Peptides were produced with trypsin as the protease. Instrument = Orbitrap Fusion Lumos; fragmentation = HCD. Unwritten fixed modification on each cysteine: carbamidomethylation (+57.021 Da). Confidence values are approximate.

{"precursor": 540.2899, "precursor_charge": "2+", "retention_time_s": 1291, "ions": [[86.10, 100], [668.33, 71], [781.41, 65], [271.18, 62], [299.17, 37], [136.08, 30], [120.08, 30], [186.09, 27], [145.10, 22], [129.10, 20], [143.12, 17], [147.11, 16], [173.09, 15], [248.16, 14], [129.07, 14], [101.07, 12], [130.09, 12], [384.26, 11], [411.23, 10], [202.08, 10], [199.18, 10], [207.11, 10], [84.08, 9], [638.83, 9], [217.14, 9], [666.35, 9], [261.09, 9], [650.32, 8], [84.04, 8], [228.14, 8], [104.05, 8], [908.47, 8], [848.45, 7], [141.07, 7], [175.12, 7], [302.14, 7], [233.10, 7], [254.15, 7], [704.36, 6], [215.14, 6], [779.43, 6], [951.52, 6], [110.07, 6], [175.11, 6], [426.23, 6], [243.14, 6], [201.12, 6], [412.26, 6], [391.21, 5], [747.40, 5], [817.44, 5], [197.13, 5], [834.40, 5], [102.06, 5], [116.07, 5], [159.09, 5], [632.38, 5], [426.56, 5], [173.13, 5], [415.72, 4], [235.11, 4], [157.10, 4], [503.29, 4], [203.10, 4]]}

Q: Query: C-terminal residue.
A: K = lysine.

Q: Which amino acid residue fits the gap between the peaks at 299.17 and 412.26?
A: Between the peaks lies a gap of 113.09, matching leucine or isoleucine (L/I), for which the residue mass is 113.08.

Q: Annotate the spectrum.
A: 147.11 y1 +K; 248.16 y2 +T; 411.23 y3 +Y; 668.33 y6 +EGA; 781.41 y7 +I; 391.21 y7++; 951.52 y9 +GL; 129.07 b2 +AG; 186.09 b3 +G; 299.17 b4 +L; 412.26 b5 +I; 129.10 y1-H2O; 130.09 y1-NH3; 650.32 y6-H2O; 101.07 a2; 271.18 a4; 384.26 a5; 207.11 int. AY-CO; 215.14 int. IE-CO; 228.14 int. GGL; 235.11 int. AY; 243.14 int. IE; 84.04 immonium E-H2O; 84.08 immonium K-NH3; 86.10 immonium L/I; 102.06 immonium E; 136.08 immonium Y

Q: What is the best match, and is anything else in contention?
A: AGGLIEGAYTK [confident]

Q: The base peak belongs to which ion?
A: At m/z 86.10 the ion is immonium L/I, which denotes the immonium ion of leucine or isoleucine.